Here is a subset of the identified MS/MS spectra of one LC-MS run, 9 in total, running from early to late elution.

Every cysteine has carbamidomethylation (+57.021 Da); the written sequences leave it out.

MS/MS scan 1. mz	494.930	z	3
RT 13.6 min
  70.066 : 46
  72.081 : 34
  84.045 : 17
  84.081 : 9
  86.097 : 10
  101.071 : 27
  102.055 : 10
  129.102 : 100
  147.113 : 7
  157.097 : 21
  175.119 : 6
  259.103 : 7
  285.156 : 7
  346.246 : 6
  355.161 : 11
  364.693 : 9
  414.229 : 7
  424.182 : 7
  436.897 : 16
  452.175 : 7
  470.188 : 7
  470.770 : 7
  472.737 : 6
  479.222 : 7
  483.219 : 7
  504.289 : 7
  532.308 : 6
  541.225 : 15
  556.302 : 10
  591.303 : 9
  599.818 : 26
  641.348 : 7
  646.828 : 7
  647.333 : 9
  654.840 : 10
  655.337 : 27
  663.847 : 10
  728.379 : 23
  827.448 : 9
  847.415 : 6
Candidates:
1. GVQSGNLVSHSNRK (0.99)
Ions assigned: 72.081 [imm V], 84.045 [imm Q-NH3], 84.081 [imm K-NH3], 86.097 [imm L/I], 101.071 [imm Q], 129.102 [a2+], 147.113 [y1+], 157.097 [b2+], 259.103 [internal-SGN], 285.156 [b3+], 355.161 [b4-NH3+], 364.693 [y6++], 414.229 [y7++], 470.770 [y8++], 504.289 [y4+], 556.302 [y10++], 591.303 [y11-NH3++], 599.818 [y11++], 641.348 [y5+], 654.840 [y12-H2O++], 655.337 [y12-NH3++], 663.847 [y12++], 728.379 [y6+], 827.448 [y7+]

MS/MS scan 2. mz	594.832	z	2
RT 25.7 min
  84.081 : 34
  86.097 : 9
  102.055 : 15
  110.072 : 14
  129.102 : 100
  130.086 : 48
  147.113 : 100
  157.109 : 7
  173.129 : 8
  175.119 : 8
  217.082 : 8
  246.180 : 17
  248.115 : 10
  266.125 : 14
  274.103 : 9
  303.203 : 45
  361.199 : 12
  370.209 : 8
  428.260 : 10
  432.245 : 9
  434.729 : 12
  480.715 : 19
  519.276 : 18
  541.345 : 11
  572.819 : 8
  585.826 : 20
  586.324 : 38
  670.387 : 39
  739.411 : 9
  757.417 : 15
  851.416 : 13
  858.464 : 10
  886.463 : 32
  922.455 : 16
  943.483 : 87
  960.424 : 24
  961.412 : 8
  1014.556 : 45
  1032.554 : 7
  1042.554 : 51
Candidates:
1. RATVLESEGVK (0.99)
Ions assigned: 84.081 [imm K-NH3], 86.097 [imm L/I], 102.055 [imm E], 129.102 [y1-H2O+], 130.086 [y1-NH3+], 147.113 [y1+], 217.082 [internal-ES], 246.180 [y2+], 274.103 [internal-SEG], 303.203 [y3+], 370.209 [b7-H2O++], 428.260 [b4+], 432.245 [y4+], 434.729 [b8-H2O++], 519.276 [y5+], 541.345 [b5+], 585.826 [precursor-H2O++], 586.324 [precursor-NH3++], 670.387 [b6+], 739.411 [b7-H2O+], 757.417 [b7+], 858.464 [a8+], 886.463 [b8+], 943.483 [b9+], 1014.556 [a10+], 1032.554 [y10+], 1042.554 [b10+]

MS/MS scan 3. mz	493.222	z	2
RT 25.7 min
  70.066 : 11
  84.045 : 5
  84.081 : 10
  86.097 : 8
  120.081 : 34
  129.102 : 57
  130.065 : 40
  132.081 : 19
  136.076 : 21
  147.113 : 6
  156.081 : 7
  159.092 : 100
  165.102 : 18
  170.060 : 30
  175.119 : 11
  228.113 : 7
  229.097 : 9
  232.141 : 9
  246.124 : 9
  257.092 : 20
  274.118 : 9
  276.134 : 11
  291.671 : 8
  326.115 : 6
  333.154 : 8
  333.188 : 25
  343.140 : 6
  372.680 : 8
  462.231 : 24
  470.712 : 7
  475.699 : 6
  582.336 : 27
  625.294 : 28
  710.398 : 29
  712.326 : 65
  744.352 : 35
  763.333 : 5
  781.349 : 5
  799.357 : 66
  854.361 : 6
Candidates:
1. WSSYETGR (0.99)
Ions assigned: 84.045 [imm E-H2O], 136.076 [imm Y], 159.092 [imm W], 175.119 [y1+], 232.141 [y2+], 246.124 [a2+], 274.118 [b2+], 333.154 [a3+], 333.188 [y3+], 343.140 [b3-H2O+], 462.231 [y4+], 625.294 [y5+], 712.326 [y6+], 781.349 [y7-H2O+], 799.357 [y7+]

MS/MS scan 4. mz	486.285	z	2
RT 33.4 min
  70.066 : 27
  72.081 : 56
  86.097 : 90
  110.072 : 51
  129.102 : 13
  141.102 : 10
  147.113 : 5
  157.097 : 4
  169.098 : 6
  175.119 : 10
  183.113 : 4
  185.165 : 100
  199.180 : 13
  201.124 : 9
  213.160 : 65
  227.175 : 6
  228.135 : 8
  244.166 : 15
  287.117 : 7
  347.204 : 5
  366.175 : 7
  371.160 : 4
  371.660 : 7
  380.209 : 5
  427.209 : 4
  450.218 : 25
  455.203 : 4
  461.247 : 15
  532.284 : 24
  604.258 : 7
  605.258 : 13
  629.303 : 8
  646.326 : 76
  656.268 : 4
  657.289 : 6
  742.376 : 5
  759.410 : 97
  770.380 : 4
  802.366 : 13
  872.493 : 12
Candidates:
1. VLLNANATR (0.99)
Ions assigned: 72.081 [imm V], 86.097 [imm L/I], 175.119 [y1+], 185.165 [a2+], 199.180 [internal-LL-CO], 213.160 [b2+], 227.175 [internal-LL], 228.135 [internal-LN], 347.204 [y3+], 380.209 [y7++], 461.247 [y4+], 532.284 [y5+], 629.303 [y6-NH3+], 646.326 [y6+], 759.410 [y7+], 872.493 [y8+]

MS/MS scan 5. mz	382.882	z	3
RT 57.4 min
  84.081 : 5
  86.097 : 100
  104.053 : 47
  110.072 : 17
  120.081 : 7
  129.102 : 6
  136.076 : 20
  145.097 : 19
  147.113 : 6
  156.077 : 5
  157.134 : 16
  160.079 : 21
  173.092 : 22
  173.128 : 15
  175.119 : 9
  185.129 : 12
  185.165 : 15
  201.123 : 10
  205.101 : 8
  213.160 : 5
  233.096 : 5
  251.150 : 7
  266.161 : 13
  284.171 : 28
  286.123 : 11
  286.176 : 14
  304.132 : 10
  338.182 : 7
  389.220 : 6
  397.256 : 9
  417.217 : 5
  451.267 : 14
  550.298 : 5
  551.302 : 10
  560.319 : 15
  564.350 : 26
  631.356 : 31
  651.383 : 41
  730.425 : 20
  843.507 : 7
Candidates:
1. MTALVAYIHK (0.99)
Ions assigned: 84.081 [imm K-NH3], 86.097 [imm L/I], 104.053 [imm M], 110.072 [imm H], 129.102 [y1-H2O+], 136.076 [imm Y], 145.097 [internal-TA-CO], 147.113 [y1+], 157.134 [internal-AL-CO], 173.092 [internal-TA], 185.129 [internal-AL], 185.165 [internal-LV-CO], 205.101 [a2+], 213.160 [internal-LV], 233.096 [b2+], 251.150 [internal-IH], 266.161 [y2-H2O+], 284.171 [y2+], 286.123 [b3-H2O+], 286.176 [internal-TAL], 304.132 [b3+], 389.220 [a4+], 397.256 [y3+], 417.217 [b4+], 560.319 [y4+], 631.356 [y5+], 730.425 [y6+], 843.507 [y7+]

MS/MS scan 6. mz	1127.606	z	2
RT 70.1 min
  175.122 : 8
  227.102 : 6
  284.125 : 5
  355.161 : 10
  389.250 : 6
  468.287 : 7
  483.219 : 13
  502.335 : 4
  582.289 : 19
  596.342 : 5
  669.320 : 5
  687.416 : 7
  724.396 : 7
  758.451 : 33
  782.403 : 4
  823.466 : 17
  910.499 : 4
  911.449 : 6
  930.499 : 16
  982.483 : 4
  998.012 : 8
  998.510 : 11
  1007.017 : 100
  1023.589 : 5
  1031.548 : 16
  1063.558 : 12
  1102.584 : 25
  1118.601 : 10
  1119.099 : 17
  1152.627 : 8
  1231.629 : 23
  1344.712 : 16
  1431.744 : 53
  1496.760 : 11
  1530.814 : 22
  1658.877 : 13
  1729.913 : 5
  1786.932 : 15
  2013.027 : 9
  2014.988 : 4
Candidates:
1. KLPEGAQVSLEATGDAGQLTLR (0.99)
Ions assigned: 175.122 [y1+], 227.102 [internal-PE], 284.125 [internal-PEG], 355.161 [internal-PEGA], 389.250 [y3+], 468.287 [b4+], 483.219 [internal-PEGAQ], 502.335 [y4+], 582.289 [internal-PEGAQV], 596.342 [b6+], 687.416 [y6+], 724.396 [b7+], 758.451 [y7+], 823.466 [b8+], 910.499 [b9+], 930.499 [y9+], 998.012 [y20-H2O++], 998.510 [y20-NH3++], 1007.017 [y20++], 1023.589 [b10+], 1031.548 [y10+], 1063.558 [y21++], 1102.584 [y11+], 1118.601 [precursor-H2O++], 1119.099 [precursor-NH3++], 1152.627 [b11+], 1231.629 [y12+], 1344.712 [y13+], 1431.744 [y14+], 1496.760 [b15+], 1530.814 [y15+], 1658.877 [y16+], 1729.913 [y17+], 1786.932 [y18+], 2013.027 [y20+]

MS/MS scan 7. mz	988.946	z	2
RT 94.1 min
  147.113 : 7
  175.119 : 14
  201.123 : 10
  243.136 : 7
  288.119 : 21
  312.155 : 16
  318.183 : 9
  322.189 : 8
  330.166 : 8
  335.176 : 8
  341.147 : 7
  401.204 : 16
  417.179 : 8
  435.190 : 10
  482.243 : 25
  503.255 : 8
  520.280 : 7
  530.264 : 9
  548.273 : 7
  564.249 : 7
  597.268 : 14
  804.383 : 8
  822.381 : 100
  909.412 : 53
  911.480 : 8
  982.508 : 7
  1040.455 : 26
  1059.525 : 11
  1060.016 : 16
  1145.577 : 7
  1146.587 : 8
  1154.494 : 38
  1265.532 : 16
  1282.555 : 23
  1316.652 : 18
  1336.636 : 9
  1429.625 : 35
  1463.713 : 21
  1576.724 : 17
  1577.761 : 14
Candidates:
1. LSEAFFQNMSPGADFGMK (0.99)
Ions assigned: 147.113 [y1+], 201.123 [b2+], 288.119 [internal-SEA], 312.155 [b3-H2O+], 330.166 [b3+], 335.176 [y3+], 341.147 [internal-PGAD], 401.204 [b4+], 435.190 [internal-SEAF], 482.243 [y4+], 520.280 [a5+], 530.264 [b5-H2O+], 548.273 [b5+], 597.268 [y5+], 822.381 [y8+], 909.412 [y9+], 1040.455 [y10+], 1154.494 [y11+], 1265.532 [y12-NH3+], 1282.555 [y12+], 1429.625 [y13+]

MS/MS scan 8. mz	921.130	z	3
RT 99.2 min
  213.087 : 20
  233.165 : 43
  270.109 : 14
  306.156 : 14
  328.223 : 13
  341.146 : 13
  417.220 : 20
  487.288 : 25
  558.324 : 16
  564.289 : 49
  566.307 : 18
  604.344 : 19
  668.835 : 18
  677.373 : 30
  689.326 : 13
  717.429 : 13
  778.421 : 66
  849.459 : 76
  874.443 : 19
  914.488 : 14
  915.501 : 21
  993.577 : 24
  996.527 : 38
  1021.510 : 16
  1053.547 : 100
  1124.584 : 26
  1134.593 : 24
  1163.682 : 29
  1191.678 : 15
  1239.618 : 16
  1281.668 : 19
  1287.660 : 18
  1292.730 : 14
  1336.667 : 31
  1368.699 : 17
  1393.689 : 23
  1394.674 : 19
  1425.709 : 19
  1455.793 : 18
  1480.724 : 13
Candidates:
1. FIPAHPIAGTEFSGPDAGFATLFQNR (0.99)
Ions assigned: 213.087 [internal-PD], 233.165 [a2+], 270.109 [internal-GPD], 306.156 [internal-PAH], 341.146 [internal-GPDA], 417.220 [y3+], 564.289 [y4+], 566.307 [b5+], 668.835 [y12++], 677.373 [y5+], 778.421 [y6+], 849.459 [y7+], 996.527 [y8+], 1053.547 [y9+], 1124.584 [y10+], 1134.593 [b11+], 1239.618 [y11+], 1281.668 [b12+], 1336.667 [y12+], 1368.699 [b13+], 1393.689 [y13+], 1425.709 [b14+], 1480.724 [y14+]
Probable co-eluting peptide: TILLLAETAGDAIAPATAK, 2+, precursor 920.52. Ions: 328.223 [b3+], 487.288 [y5+], 558.324 [y6+], 914.488 [y10+]

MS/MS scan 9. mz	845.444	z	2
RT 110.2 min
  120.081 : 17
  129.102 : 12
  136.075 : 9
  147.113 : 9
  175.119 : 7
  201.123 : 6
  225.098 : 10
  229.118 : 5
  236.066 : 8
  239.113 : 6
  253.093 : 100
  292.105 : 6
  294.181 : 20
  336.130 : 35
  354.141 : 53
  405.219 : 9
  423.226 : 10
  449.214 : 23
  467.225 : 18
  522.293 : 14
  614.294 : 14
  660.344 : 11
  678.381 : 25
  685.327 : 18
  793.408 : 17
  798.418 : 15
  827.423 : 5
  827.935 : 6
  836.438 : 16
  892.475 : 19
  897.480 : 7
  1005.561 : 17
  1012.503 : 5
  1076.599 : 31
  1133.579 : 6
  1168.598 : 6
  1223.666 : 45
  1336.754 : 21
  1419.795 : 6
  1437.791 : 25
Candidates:
1. DHTLFALVDGVVEFK (0.99)
Ions assigned: 120.081 [imm F], 129.102 [y1-H2O+], 147.113 [y1+], 201.123 [internal-VE-CO], 225.098 [a2+], 229.118 [internal-VE], 239.113 [internal-HT], 253.093 [b2+], 294.181 [y2+], 336.130 [b3-H2O+], 354.141 [b3+], 423.226 [y3+], 449.214 [b4-H2O+], 467.225 [b4+], 522.293 [y4+], 614.294 [b5+], 678.381 [y6+], 685.327 [b6+], 793.408 [y7+], 798.418 [b7+], 836.438 [precursor-H2O++], 892.475 [y8+], 897.480 [b8+], 1005.561 [y9+], 1012.503 [b9+], 1076.599 [y10+], 1168.598 [b11+], 1223.666 [y11+], 1336.754 [y12+], 1419.795 [y13-H2O+], 1437.791 [y13+]

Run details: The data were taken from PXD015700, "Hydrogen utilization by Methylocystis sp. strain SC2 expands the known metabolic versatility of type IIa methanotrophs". The sample derives from Methylocystis hydrogenophila. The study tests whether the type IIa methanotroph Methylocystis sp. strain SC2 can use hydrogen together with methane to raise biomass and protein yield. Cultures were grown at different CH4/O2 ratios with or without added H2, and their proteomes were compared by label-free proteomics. Peptides were produced with trypsin as the protease. The data come from Q Exactive.